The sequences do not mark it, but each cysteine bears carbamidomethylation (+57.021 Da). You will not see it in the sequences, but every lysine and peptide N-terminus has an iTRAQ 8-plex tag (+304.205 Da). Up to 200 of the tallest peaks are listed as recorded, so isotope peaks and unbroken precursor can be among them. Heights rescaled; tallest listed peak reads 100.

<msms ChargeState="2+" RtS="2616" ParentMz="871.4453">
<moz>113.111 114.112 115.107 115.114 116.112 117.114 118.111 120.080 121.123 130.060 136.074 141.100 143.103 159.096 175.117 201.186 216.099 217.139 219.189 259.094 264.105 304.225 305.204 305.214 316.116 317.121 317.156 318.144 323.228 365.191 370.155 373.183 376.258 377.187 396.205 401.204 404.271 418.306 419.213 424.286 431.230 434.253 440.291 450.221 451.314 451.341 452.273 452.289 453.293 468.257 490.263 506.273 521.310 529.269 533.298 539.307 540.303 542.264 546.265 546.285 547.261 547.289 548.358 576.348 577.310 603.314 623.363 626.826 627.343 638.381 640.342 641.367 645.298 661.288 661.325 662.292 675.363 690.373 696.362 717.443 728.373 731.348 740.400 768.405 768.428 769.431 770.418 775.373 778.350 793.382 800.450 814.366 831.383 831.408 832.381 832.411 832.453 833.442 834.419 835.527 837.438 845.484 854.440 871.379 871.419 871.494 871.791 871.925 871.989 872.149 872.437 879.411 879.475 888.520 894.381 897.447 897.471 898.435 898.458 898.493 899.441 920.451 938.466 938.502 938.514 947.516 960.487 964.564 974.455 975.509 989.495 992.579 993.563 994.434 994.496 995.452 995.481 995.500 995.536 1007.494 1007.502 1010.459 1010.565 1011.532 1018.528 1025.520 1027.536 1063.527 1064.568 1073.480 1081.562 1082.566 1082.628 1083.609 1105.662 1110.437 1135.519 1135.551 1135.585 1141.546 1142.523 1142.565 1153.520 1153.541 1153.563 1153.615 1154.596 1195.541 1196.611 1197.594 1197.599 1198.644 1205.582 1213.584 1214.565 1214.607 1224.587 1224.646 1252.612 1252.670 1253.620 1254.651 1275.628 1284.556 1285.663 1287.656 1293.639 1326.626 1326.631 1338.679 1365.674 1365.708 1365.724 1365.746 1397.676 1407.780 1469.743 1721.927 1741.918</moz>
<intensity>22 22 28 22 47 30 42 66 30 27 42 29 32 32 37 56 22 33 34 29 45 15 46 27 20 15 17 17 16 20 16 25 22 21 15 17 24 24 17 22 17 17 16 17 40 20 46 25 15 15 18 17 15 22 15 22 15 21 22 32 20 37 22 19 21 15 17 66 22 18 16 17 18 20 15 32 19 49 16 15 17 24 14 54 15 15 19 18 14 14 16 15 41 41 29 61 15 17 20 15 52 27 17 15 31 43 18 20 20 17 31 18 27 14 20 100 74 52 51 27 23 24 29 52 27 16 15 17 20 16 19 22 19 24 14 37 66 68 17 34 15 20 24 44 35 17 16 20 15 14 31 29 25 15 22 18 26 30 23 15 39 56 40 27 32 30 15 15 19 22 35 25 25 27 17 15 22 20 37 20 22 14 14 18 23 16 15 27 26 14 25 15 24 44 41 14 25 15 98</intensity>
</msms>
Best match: EAANFTSQVIIMN
Confidence: moderate
Marked peaks: [(1741.918, "parent"), (837.438, "b5"), (938.502, "b6"), (690.373, "b4"), (116.112, "reporter ion"), (264.105, "y2"), (118.111, "reporter ion"), (1007.494, "b7-H2O"), (1153.563, "b8"), (117.114, "reporter ion"), (115.107, "reporter ion"), (305.214, "tag ion"), (1365.724, "b10"), (1135.585, "b8-H2O"), (113.111, "reporter ion"), (114.112, "reporter ion"), (115.114, "reporter ion"), (377.187, "y3"), (1252.670, "b9"), (490.263, "y4"), (434.253, "b1"), (1025.520, "b7")]

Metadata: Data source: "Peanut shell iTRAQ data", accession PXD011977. Organism of origin: Arachis hypogaea. The sample: run type: fraction series; material: shell; extract: high-pH reversed-phase peptide fraction; itraq channels: mixed treatment conditions. Enzyme used for proteolysis: trypsin. Which instrument? TripleTOF 5600.